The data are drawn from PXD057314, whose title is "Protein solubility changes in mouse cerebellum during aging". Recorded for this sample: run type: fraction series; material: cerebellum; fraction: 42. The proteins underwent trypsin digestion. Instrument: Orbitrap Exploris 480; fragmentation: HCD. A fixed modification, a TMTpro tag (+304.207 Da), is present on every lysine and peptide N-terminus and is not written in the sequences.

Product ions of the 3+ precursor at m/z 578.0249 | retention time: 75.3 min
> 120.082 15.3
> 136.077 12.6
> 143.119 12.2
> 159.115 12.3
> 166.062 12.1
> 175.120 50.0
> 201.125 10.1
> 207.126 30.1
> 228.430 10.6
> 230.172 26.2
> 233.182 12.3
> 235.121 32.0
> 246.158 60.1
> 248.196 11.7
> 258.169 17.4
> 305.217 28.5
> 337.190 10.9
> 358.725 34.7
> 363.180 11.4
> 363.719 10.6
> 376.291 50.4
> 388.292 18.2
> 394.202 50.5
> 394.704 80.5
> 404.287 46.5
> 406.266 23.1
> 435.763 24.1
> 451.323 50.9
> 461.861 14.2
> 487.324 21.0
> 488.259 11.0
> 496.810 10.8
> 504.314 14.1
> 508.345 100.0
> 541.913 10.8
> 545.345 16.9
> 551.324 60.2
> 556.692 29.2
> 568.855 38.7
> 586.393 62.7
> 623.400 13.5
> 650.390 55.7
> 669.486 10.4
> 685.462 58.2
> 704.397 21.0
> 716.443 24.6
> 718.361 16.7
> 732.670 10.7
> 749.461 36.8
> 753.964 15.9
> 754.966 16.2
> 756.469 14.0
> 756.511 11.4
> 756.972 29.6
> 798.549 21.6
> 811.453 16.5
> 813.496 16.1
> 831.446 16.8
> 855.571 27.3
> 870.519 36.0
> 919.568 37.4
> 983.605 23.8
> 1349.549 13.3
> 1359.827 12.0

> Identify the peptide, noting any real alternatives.
VM[+15.9949]VVLGPHAGK
How sure: 99%
Lower-ranked matches: none close

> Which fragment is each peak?
y2 = 508.345, b3-64 = 586.393, b2 = 551.324, b4-64 = 685.462, b3 = 650.390, y1 = 451.323, a1 = 376.291, b1 = 404.287, b6 = 919.568, b4 = 749.461, y6 = 870.519, y4(2+) = 358.725, precursor-64(3+) = 556.692, whole tag = 305.217, b6-64 = 855.571, y4 = 716.443, y6(2+) = 435.763, y7 = 983.605, b5-64 = 798.549, b2-64 = 487.324, y5 = 813.496, internal GPHA = 363.180

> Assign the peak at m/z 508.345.
The identity of the m/z 508.345 peak is y2: the last 2 residues (GK), charge 1+.

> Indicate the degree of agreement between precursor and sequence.
m/z calculated: 578.0194. Resulting error: +9.6 ppm.

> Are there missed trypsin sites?
No, none.